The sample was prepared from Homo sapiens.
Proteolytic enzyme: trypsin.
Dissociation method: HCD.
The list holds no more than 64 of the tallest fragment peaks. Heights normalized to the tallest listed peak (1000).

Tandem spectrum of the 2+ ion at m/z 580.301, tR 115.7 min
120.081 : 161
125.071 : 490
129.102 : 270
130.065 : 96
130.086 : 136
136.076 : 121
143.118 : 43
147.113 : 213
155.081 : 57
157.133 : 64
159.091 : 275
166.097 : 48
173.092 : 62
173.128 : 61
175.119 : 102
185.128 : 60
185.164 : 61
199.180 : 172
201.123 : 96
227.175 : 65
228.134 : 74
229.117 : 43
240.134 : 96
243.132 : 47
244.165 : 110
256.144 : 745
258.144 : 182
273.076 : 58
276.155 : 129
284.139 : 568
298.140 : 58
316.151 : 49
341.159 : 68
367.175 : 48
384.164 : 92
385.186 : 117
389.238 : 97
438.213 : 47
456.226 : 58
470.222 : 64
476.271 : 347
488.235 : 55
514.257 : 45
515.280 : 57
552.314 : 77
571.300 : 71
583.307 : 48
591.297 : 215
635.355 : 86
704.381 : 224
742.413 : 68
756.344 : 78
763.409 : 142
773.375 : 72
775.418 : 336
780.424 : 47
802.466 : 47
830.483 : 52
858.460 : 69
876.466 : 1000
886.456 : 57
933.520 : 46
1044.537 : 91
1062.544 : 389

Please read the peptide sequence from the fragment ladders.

The precursor, m/z 580.301 with charge state 2+, has neutral mass 1158.587 Da.

With water plus a proton (19.018) as the starting point, the y ladder from the C-terminus reads:
y1 147.113: +128.095 = K
y2 276.155: +129.042 = possibly E
y3 389.238: +113.083 = L/I
y4 476.271: +87.033 = S
y5 591.297: +115.026 = D
y6 704.381: +113.084 = L/I
y7 775.418: +71.037 = A
y8 876.466: +101.048 = T
y9 1062.544: +186.078 = W
Final y -> MH+: 97.05 = P

b series, reading in from the N-terminus, initial value a proton (1.007):
b2 284.139: +283.132 = possibly P + W
b3 385.186: +101.047 = T
b4 456.226: +71.040 = A

What the steps support is PWTALDSL{129.042}K; they leave the rest open. Any L could be I.

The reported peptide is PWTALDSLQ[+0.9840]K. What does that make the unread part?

- Q[+0.9840]: calculated 129.043, observed 129.042
Whole peptide: calculated 1158.592 Da, measured 1158.587.

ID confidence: high, 99%
Assignments: 129.102 is y1-H2O; 130.086 is y1-NH3; 147.113 is y1; 155.081 is internal TA-H2O; 157.133 is internal AL-CO; 159.091 is imm. W; 173.092 is internal TA; 173.128 is internal SL-CO; 185.128 is internal AL; 201.123 is internal SL; 229.117 is internal LD; 243.132 is internal LQ[+0.9840]; 256.144 is a2; 258.144 is y2-H2O; 276.155 is y2; 284.139 is b2; 298.140 is internal LDS-H2O; 316.151 is internal LDS; 367.175 is b3-H2O; 385.186 is b3; 389.238 is y3; 438.213 is b4-H2O; 456.226 is b4; 476.271 is y4; 571.300 is parent-H2O²⁺; 591.297 is y5; 704.381 is y6; 775.418 is y7; 858.460 is y8-H2O; 876.466 is y8; 1044.537 is y9-H2O; 1062.544 is y9